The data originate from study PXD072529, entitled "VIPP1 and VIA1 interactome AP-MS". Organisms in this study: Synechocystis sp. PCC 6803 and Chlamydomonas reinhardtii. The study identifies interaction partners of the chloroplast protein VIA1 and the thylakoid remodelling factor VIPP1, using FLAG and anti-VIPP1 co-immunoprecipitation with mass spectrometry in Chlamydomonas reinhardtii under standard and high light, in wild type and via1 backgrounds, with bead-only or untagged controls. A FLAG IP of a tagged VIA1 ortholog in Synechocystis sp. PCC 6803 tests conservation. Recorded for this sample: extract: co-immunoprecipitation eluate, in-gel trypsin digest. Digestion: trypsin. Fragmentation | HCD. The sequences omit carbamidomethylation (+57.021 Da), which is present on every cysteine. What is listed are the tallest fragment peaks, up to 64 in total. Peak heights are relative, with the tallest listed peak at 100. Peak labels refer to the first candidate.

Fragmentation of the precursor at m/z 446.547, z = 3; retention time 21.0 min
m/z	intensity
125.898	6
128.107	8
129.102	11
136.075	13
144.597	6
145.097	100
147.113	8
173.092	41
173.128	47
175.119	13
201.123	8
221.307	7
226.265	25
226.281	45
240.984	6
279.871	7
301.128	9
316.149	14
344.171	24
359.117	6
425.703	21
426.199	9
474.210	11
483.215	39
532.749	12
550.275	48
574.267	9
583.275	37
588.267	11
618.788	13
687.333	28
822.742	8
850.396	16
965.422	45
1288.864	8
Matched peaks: 136.075: imm Y | 145.097: a(2) | 173.092: b(2) | 173.128: int(TV-CO) | 175.119: y(1) | 201.123: int(TV) | 301.128: int(YH) | 316.149: int(TVD) | 344.171: y(5)++ | 425.703: y(6)++ | 474.210: y(7)-H2O++ | 483.215: y(7)++ | 532.749: y(8)++ | 550.275: y(4) | 574.267: y(9)-H2O++ | 583.275: y(9)++ | 618.788: y(10)++ | 687.333: y(5) | 850.396: y(6) | 965.422: y(7)
Peptide call: TATVDYHSCKR (99%)
Elemental formula: C55H88N18O19S; Bonds covered: 8 of 10; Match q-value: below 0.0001; Source protein: 60S ribosomal protein L18a (CHLRE_01g047750v5, A8HN50); Measured neutral mass: 1336.619 Da; Stretches of unproven order: S8-K10